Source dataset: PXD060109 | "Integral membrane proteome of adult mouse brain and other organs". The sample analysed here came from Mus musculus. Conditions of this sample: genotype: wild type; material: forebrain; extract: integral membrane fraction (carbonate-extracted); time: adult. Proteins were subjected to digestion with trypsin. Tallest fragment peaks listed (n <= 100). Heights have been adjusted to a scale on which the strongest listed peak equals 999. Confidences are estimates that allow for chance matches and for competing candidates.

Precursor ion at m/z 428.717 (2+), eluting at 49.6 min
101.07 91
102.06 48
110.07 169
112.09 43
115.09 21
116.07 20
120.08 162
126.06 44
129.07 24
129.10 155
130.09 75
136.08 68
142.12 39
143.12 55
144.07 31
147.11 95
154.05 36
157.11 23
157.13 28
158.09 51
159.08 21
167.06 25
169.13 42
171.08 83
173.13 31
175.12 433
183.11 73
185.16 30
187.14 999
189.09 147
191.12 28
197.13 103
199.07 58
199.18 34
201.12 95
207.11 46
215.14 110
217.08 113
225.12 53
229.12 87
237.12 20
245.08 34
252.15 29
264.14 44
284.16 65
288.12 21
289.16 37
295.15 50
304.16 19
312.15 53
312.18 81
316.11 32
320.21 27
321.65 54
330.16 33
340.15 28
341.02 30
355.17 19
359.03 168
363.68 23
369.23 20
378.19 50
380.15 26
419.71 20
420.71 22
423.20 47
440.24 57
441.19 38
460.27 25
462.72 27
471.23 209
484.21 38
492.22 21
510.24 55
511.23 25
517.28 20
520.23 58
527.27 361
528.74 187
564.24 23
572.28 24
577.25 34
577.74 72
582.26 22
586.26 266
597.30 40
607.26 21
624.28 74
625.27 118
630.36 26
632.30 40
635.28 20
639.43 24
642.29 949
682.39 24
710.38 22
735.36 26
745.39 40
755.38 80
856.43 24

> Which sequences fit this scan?
TIDSQHR
ID confidence: confident, 99%

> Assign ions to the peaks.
{"Imm-Q": 101.07, "Imm-H": 110.07, "Imm-R-NH3": 112.09, "y1-H2O+": 157.11, "y1-NH3+": 158.09, "y1+": 175.12, "a2+": 187.14, "b2-H2O+": 197.13, "internal ID-CO": 201.12, "b2+": 215.14, "internal ID": 229.12, "y4++": 264.14, "y2-NH3+": 295.15, "b3-H2O+": 312.15, "y2+": 312.18, "y5++": 321.65, "b3+": 330.16, "y6++": 378.19, "precursor-H2O++": 419.71, "y3+": 440.24, "y4-NH3+": 510.24, "y4+": 527.27, "y5-H2O+": 624.28, "y5-NH3+": 625.27, "y5+": 642.29, "y6+": 755.38, "precursor+": 856.43}

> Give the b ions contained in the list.
b2 and b3.